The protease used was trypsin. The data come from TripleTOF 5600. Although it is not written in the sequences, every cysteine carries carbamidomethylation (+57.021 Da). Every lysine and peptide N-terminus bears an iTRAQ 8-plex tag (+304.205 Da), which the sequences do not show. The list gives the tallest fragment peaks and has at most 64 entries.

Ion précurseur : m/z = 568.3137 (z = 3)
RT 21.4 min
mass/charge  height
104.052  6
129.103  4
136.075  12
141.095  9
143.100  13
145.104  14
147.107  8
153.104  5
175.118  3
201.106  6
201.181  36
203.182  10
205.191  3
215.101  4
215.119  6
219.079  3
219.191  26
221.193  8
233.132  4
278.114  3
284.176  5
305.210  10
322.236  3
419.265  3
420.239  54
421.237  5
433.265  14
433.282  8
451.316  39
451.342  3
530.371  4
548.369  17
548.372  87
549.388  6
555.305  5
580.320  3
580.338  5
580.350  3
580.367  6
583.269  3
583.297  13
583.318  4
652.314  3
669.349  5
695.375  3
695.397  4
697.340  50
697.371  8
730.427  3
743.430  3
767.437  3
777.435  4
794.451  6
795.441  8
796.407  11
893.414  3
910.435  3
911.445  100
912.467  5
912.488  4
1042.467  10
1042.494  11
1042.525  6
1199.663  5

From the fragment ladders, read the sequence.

Converting the precursor at m/z 568.3137 (3+) to neutral mass gives 1701.919 Da.

b series, read from the N-terminus, beginning at a proton (1.007):
b1 420.239: +419.232 = D with the terminal +304.21
b2 583.297: +163.058 = Y
b3 697.340: +114.043 = N
b4 796.407: +99.067 = V
b5 911.445: +115.038 = D
b6 1042.494: +131.049 = M
(MH+ - H2O) less the final b ion: 642.42 = an unread stretch

Result: DYNVDM{642.42}, incomplete where a mass is shown.

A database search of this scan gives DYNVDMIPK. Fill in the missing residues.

642.42 = IPK(+304.21) (calculated 642.437)
Its calculated mass is 1701.922 Da, and the precursor gives 1701.919.

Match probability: 0.99
What each peak is: M immonium (104.052), Y immonium (136.075), internal-VD (215.101), internal-YN (278.114), cleaved tag (305.210), b1 (420.239), y1 (451.316), y2 (548.372), a2 (555.305), b2 (583.297), a3 (669.349), b3 (697.340), b4 (796.407), b5-H2O (893.414), b5 (911.445), b6 (1042.494)